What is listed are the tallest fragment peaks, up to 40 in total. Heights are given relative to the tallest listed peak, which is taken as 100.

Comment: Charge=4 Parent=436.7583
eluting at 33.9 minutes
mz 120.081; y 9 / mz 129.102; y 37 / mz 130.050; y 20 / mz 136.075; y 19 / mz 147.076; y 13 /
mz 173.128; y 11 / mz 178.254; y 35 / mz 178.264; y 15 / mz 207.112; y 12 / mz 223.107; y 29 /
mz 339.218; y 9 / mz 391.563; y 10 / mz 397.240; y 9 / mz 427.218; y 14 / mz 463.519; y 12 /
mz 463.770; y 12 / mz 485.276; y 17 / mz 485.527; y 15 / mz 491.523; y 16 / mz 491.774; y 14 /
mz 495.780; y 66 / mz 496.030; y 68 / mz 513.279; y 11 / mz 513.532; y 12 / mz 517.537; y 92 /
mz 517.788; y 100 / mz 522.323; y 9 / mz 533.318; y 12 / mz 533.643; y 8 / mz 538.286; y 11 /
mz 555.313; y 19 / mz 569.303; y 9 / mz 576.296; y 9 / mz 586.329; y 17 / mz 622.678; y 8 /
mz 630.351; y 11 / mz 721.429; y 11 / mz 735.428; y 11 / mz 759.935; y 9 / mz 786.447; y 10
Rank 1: KPTLDFKKTVSRPVQ 0.90
Formula: C79H134N22O22 | Share of listed intensity explained: 17% | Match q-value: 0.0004 | Protein's organism: Homo sapiens
Peak identities:
120.081 Imm-F
130.050 y1-NH3
147.076 y1
397.240 y10³⁺
533.318 b14³⁺
538.286 b5-NH3
555.313 b5
569.303 y5-NH3
586.329 y5
759.935 y13²⁺
786.447 y7

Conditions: Origin (species): Homo sapiens. The sample: material: brain tumor tissue; clinical group: medulloblastoma; extract: HLA class II immunoprecipitation (Tü39 and L243). The experiment did not involve protease digestion of the sample. Fragmentation: HCD; instrument: Orbitrap Fusion Lumos.